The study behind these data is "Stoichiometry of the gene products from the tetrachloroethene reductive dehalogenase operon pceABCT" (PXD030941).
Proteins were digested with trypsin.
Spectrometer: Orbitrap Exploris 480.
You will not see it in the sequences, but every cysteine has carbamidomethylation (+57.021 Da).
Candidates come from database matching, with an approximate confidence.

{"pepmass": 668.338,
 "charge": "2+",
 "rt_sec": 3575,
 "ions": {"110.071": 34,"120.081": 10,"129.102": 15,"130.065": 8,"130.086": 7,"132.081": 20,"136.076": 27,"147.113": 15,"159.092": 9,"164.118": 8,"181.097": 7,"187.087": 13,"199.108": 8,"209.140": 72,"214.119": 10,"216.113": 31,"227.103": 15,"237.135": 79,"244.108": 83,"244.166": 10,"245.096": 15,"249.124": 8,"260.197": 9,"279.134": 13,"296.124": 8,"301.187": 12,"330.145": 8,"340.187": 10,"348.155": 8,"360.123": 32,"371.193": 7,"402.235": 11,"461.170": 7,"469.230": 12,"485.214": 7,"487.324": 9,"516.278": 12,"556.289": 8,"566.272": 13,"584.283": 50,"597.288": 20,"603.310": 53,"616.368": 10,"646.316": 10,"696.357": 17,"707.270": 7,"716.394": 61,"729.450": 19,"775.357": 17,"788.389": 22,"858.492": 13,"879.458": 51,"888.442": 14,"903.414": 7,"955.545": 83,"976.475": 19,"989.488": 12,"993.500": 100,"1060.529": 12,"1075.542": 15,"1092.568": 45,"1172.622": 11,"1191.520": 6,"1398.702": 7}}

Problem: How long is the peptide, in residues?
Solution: 12 amino acid residues.

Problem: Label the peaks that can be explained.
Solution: {"129.102": "y1-H2O", "130.086": "y1-NH3", "136.076": "imm. Y", "147.113": "y1", "159.092": "imm. W", "214.119": "internal VN", "216.113": "a2", "244.108": "b2", "244.166": "y2", "301.187": "y3", "402.235": "y4", "516.278": "y5", "603.310": "y6", "716.394": "y7", "879.458": "y8", "976.475": "y9-NH3", "993.500": "y9", "1075.542": "y10-NH3", "1092.568": "y10"}

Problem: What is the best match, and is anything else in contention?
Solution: GWVNYLSNTGPK
Confidence in the match: 99%
Close rivals: nothing close

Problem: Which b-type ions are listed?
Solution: b2.

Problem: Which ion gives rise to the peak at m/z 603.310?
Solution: m/z: 603.310 | Ion: y6 | Description: the last 6 residues (SNTGPK), charge 1+